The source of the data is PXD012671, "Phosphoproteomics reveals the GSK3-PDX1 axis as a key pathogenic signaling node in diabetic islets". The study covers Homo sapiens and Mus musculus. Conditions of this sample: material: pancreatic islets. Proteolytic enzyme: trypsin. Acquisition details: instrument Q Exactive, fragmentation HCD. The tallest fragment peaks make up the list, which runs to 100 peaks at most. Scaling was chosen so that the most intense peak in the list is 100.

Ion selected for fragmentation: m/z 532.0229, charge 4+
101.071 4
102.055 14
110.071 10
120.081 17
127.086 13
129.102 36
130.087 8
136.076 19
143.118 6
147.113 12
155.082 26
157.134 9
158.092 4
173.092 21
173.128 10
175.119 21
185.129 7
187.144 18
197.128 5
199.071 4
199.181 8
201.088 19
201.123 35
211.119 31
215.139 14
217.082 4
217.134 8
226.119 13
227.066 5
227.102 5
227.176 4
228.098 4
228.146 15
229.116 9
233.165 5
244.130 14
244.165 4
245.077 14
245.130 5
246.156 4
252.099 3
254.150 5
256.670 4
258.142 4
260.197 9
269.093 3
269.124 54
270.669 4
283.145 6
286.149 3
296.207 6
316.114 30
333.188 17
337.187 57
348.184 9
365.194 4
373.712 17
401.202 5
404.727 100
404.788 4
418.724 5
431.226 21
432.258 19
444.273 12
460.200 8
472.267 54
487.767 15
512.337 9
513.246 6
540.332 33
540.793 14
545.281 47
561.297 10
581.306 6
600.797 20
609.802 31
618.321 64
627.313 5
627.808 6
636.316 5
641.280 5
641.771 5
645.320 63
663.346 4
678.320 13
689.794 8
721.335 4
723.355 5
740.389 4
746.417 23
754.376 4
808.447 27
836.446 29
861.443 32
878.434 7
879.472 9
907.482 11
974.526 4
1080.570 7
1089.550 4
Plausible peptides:
1. ARPFPD[-18.0106]GLAEDIDKGEVSAR, fairly high
Elemental formula: C92H145N27O31 | Calculated mass: 2124.0600 Da | Precursor error: +1.2 ppm | Matched intensity: 56% | Bonds covered: 15 of 19 | Neutral mass: 2124.062 Da | Order not shown by the fragments: A1-R2, P3-F4, P5-G7
Ion assignments:
m/z 175.119: y1
m/z 246.156: y2
m/z 333.188: y3
m/z 432.258: y4
m/z 561.297: y5
m/z 618.321: y6
m/z 746.417: y7
m/z 373.712: y7++
m/z 861.443: y8
m/z 431.226: y8++
m/z 974.526: y9
m/z 487.767: y9++
m/z 1089.550: y10
m/z 545.281: y10++
m/z 609.802: y11++
m/z 645.320: y12++
m/z 228.146: b2
m/z 472.267: b4
m/z 723.355: b7
m/z 836.446: b8
m/z 418.724: b8++
m/z 907.482: b9
m/z 754.376: b14++
m/z 627.313: b18+++
m/z 158.092: y1-NH3
m/z 365.194: y7-NH3++
m/z 600.797: y11-H2O++
m/z 636.316: y12-H2O++
m/z 211.119: b2-NH3
m/z 444.273: a4
m/z 808.447: a8
m/z 157.134: int. LA-CO
m/z 173.092: int. AE-CO
m/z 185.129: int. LA
m/z 201.088: int. AE
m/z 201.123: int. DI-CO
m/z 217.082: int. ED-CO
m/z 217.134: int. PF-CO
m/z 227.066: int. ED-H2O
m/z 229.116: int. DI
m/z 244.130: int. DK
m/z 245.077: int. ED
m/z 245.130: int. PF
m/z 252.099: int. PD[-18.0106]G
m/z 316.114: int. AED
m/z 102.055: immonium E
m/z 120.081: immonium F